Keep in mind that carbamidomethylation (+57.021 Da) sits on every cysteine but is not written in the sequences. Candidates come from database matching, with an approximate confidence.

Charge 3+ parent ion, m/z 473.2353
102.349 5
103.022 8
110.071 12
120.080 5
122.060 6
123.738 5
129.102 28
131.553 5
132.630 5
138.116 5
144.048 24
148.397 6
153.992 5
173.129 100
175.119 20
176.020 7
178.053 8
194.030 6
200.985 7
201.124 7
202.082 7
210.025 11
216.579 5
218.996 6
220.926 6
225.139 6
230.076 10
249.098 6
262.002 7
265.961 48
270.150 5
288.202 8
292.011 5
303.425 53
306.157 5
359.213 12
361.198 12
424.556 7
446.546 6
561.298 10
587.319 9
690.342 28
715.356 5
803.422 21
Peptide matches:
- SLNDNALEEEKR | 0.90
Elemental formula: C57H96N18O24 | Theoretical neutral mass: 1416.6845 Da | Explained intensity: 32% | Bond coverage: 5 of 11 | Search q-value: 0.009 | Protein: Uncharacterized protein, isoform A (Dvir\GJ16712, B4M805) | Position in protein: 211-222 | Measured neutral mass: 1416.684 Da | Order not shown by the fragments: S1-L2, N3-A6, E9-K11
Peak assignments: 173.129 a2; 175.119 y1; 201.124 b2; 561.298 y4; 690.342 y5; 803.422 y6

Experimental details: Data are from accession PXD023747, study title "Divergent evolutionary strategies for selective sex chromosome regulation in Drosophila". The sample comes from Drosophila virilis. The study asks how the dosage compensation complex selects X-chromosome binding sites in Drosophila virilis compared with D. melanogaster. FLAG-tagged virilis MSL2 was affinity-purified and its interacting proteins identified by label-free mass spectrometry against FLAG-only control pull-downs, with 4 biological replicates each. The sample: treatment: FLAG pull-down of MSL2vir-FLAG; extract: anti-FLAG affinity purification, on-bead tryptic digest. Protein cleavage by trypsin. Instrument used: Q Exactive HF. Fragmentation used: HCD.